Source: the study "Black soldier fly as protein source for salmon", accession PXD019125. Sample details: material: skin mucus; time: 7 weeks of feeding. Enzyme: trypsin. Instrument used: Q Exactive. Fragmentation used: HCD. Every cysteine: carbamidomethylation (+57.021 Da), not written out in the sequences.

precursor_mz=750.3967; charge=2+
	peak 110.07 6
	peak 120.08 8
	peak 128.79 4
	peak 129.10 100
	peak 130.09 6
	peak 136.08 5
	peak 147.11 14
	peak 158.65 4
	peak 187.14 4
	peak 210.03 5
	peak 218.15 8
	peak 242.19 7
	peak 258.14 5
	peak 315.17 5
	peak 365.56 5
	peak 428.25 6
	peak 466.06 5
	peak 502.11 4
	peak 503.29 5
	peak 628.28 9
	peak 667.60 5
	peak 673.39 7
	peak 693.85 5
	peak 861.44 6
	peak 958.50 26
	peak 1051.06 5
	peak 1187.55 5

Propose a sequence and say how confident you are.
IKADNPGMGIGDIAK (very strong, 99%)

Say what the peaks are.
y(1)-H2O+	129.10
y(1)-NH3+	130.09
y(1)+	147.11
y(2)+	218.15
b(2)+	242.19
int. KAD	315.17
b(4)+	428.25
y(5)+	503.29
y(7)+	673.39
y(14)++	693.85
y(9)+	861.44
y(10)+	958.50
y(12)+	1187.55